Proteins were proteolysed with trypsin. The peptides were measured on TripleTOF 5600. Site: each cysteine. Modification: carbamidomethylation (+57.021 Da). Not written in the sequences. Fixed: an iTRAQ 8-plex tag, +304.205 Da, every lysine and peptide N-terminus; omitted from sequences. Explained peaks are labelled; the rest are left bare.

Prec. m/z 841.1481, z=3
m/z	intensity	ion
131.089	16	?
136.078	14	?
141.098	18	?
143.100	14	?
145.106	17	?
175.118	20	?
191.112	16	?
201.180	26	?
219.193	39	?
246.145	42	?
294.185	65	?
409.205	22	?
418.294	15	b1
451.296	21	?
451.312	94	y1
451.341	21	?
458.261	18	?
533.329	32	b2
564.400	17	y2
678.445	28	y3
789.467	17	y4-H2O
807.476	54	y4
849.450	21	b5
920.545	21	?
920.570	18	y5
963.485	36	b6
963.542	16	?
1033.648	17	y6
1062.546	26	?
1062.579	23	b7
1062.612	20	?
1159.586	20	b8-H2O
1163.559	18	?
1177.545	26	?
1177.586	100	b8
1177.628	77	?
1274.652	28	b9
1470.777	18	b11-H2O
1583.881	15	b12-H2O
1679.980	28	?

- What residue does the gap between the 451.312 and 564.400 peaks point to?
  It works out to 113.088, which fits leucine or isoleucine (L/I) (residue mass 113.084).

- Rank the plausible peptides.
  LDQTSNVDPLTLLENIK
Confidence in the match: very strong

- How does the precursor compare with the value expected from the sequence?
  Theoretical m/z 841.1493; mass error -1.4 ppm.